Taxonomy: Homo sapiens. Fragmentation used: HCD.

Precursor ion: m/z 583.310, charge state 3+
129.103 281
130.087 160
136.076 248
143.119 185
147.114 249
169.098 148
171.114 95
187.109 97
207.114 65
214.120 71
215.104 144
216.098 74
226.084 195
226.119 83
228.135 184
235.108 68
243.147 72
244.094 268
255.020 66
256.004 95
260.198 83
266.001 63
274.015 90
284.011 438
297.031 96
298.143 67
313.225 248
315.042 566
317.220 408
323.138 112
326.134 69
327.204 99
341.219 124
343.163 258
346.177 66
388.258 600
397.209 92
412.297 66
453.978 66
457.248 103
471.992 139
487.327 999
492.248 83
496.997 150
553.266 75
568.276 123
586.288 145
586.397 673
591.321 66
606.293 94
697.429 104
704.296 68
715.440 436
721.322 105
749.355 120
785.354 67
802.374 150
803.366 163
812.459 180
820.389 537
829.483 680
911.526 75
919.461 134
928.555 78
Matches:
* VDNKEYAVNEVVAGIK, 90%
Calculated monoisotopic mass: 1746.9152 Da
Source protein: Mortality factor 4-like protein 2 (MORF4L2, Q15014)
Position in protein: 172-187
Protein's organism: Homo sapiens
Observed mass: 1746.908 Da
Residues whose order the peaks leave open: V1-D2, N3-K4
Fragment annotation: 487.327 y5, 829.483 y8, 586.397 y6, 388.258 y4, 820.389 b7, 715.440 y7, 317.220 y3, 129.103 y1-H2O, 244.094 internal NE, 343.163 internal VNE, 147.114 y1, 136.076 Imm-Y, 226.084 internal NE-H2O, 143.119 internal AV-CO, 228.135 internal VAG, 812.459 y8-NH3, 803.366 b7-NH3, 130.087 y1-NH3, 802.374 b7-H2O, 586.288 b5, 215.104 b2, 919.461 b8, 341.219 internal VAGI, 568.276 b5-H2O, 749.355 b6, 697.429 y7-H2O, 457.248 b4, 327.204 internal VVAG, 187.109 a2, 171.114 internal AV, 492.248 internal KEYA, 260.198 y2, 928.555 y9, 911.526 y9-NH3, 216.098 internal NE-CO, 243.147 internal NK, 214.120 internal VN, 235.108 internal YA, 207.114 internal YA-CO